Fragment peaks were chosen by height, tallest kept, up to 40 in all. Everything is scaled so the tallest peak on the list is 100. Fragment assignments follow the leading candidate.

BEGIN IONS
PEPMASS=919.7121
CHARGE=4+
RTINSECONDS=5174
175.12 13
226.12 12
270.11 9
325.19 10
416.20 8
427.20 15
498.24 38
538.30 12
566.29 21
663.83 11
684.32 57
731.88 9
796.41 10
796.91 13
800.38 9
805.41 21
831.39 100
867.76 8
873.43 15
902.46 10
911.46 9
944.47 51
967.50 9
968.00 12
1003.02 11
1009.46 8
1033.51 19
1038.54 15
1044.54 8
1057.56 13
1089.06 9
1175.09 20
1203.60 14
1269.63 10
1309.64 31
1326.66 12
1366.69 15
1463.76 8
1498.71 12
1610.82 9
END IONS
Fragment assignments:
y6: 831.39
y5: 684.32
y7: 944.47
y4: 498.24
y11-NH3: 1309.64
b5: 566.29
y19++: 1033.51
y3: 427.20
b25++: 1366.69
y8: 1057.56
y1: 175.12
b13-H2O++: 796.91
y11: 1326.66
y13: 1498.71
int. PQ: 226.12
a5: 538.30
b16++: 968.00
y11++: 663.83
int. PQV: 325.19
y10: 1269.63
y14++: 800.38
int. DGP: 270.11
b13: 1610.82
b25+++: 911.46
y6++: 416.20
Leading candidate: VTVEHPDKLEEK[+58.0055]FPQVAATGDGPDIIFWAHDR
Confidence: 20%
Other possibilities: VTVEHPDK[+58.0055]LEEKFPQVAATGDGPDIIFWAHDR - 20%
The peaks do not settle the modification site.
Measured neutral mass: 3674.819 Da

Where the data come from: Material from Homo sapiens was analysed. Cross-linking mass spectrometry of recombinant DNMT3A1 (residues 1-427) bound to H3Kc36me2-modified nucleosomes, to map the interfaces between the methyltransferase and the nucleosome. All runs come from one cross-linked complex and are repeat injections or replicates, with no condition groups. Sample conditions: material: recombinant DNMT3A1 (1-427) in complex with H3Kc36me2 nucleosomes; treatment: EDC/sulfo-NHS cross-linking; extract: gel bands above DNMT3A1 1-427, tryptic digest. The protein sample was treated with trypsin for digestion. Acquisition instrument: Orbitrap Fusion Lumos.